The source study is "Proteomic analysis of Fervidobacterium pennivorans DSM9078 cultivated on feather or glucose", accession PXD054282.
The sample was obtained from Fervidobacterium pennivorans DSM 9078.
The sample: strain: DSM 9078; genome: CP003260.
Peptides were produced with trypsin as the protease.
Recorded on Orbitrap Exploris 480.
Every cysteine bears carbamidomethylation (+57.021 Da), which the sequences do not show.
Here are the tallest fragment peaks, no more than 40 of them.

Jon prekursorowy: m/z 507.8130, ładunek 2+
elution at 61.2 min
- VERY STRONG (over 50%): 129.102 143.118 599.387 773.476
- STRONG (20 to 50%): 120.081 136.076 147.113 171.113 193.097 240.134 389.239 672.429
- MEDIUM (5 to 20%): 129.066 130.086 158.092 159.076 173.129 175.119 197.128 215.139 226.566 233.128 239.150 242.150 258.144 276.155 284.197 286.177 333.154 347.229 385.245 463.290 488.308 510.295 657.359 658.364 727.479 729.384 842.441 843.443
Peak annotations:
147.113  y1+ +K
276.155  y2+ +E
389.239  y3+ +I
488.308  y4+ +V
672.429  y6+ +AL
773.476  y7+ +T
129.066  b2+ +AG
242.150  b3+ +L
129.102  y1-H2O+
130.086  y1-NH3+
258.144  y2-H2O+
463.290  y9-H2O++
284.197  internal ALV
286.177  internal LTA
385.245  internal TALV
Rank 1: AGLTALVIEK [very high, 99%]
Mods: none | Chemical formula: C46H83N11O14 | Calculated mass: 1013.6121 Da | Error: -0.6 ppm | Intensity explained: 41% | Cleavages seen: 7 of 9 | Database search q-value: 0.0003 | Measured neutral mass: 1013.611 Da
Further peaks fit a co-eluting peptide: GLNAFYSIK (2+, m/z 506.78): b2+ 171.113, y3+ 347.229, y4+ 510.295, y5+ 657.359, y7+ 842.441